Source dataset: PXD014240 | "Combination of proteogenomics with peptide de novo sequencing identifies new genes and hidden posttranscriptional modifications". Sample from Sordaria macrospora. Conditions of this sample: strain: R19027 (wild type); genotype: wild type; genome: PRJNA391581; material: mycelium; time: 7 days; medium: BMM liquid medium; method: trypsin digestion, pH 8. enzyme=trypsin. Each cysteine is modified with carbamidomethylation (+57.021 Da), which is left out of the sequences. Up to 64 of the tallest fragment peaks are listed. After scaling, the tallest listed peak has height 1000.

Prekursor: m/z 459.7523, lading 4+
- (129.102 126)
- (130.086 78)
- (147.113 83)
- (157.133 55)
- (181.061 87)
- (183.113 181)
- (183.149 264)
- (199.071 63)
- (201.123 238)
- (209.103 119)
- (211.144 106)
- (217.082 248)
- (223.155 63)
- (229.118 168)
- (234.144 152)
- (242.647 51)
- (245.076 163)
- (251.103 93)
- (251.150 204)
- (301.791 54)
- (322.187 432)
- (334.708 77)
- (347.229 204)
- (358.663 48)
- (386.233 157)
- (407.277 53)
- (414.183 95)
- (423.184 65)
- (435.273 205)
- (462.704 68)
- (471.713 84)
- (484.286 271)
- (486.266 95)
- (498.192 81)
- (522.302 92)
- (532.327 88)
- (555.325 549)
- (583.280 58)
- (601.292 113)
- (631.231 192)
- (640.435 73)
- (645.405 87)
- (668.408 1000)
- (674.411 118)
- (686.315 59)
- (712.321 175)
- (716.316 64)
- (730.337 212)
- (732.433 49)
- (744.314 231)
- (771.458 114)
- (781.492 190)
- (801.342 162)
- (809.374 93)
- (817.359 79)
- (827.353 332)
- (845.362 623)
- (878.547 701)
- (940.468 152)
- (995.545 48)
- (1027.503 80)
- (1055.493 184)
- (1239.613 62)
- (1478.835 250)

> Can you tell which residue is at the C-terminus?
It is lysine (K).

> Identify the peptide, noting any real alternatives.
* LDEDDRLTPILAHLSK (fairly high, 95%)

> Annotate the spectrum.
129.102 y1-H2O, 130.086 y1-NH3, 147.113 y1, 183.149 internal-PI-CO, 201.123 a2, 209.103 internal-AH, 211.144 internal-PI, 217.082 internal-DE-CO, 223.155 internal-HL-CO, 229.118 b2, 234.144 y2, 242.647 y4^2, 245.076 internal-DE, 251.150 internal-HL, 322.187 internal-LAH, 334.708 y6^2, 347.229 y3, 435.273 internal-ILAH, 484.286 y4, 486.266 internal-DRLT, 532.327 internal-PILAH, 555.325 y5, 645.405 internal-PILAHL, 668.408 y6, 716.316 a6, 744.314 b6, 781.492 y7, 878.547 y8, 1027.503 a9, 1055.493 b9, 1478.835 y13

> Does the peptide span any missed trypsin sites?
Number missed: 1, directly after R6.

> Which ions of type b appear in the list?
b2, b6 and b9.

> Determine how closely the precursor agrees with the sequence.
Calculation gives m/z 459.7520, hence an error of +0.7 ppm.